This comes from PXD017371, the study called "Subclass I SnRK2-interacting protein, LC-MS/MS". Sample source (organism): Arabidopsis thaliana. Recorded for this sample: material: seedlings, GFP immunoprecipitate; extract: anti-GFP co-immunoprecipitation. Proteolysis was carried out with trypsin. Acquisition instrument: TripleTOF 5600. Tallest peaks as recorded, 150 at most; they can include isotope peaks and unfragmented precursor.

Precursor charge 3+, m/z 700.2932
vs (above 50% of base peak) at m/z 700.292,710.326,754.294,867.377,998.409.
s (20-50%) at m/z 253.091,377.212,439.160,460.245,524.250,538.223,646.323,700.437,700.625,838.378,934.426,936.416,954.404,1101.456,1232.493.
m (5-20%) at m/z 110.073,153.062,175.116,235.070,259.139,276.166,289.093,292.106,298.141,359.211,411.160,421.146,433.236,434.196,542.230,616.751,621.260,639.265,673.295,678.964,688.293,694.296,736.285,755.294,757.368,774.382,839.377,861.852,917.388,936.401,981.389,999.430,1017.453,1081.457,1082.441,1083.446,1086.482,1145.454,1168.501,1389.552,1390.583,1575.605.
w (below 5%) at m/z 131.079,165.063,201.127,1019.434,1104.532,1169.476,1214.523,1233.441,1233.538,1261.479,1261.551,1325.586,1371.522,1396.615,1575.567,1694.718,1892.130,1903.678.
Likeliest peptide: HDGEVTDLSM(+15.99)C(+57.02)QWM(+15.99)TTR
Estimated confidence: 0.99
Mods: oxidation on M10, carbamidomethylation on C11 and oxidation on M14 | Molecular formula: C84H131N25O32S3 | Monoisotopic mass: 2097.8554 Da | Explained intensity: 72% | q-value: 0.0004 | Observed mass: 2097.858 Da
Identified fragments:
m/z 754.294: b7
m/z 700.292: precursor+++
m/z 998.409: y7
m/z 710.326: y5
m/z 867.377: b8
m/z 377.212: y3
m/z 538.223: b5
m/z 524.250: y4
m/z 439.160: b4
m/z 838.378: y6
m/z 954.404: b9
m/z 253.091: b2
m/z 1232.493: y9
m/z 700.625: precursor+++ isotope
m/z 1101.456: b10
m/z 774.382: y6-CH4SO
m/z 276.166: y2
m/z 1145.454: y8
m/z 736.285: b7-H2O
m/z 755.294: b7 isotope
m/z 175.116: y1
m/z 639.265: b6
m/z 673.295: y10++
m/z 1083.446: b10-H2O
m/z 621.260: b6-H2O
m/z 1389.552: b12
m/z 434.196: b8++
m/z 694.296: precursor-H2O+++
m/z 1575.605: b13
m/z 411.160: a4
m/z 616.751: y9++
m/z 1081.457: y8-CH4SO
m/z 936.401: b9-H2O
m/z 110.073: H immonium
m/z 289.093: int(C(+57.02)Q)
m/z 542.230: b10-H2O++
m/z 981.389: y16++
m/z 839.377: y6 isotope
m/z 421.146: b4-H2O
m/z 259.139: y2-NH3
m/z 292.106: b3-H2O
m/z 1261.479: b11
m/z 1371.522: b12-H2O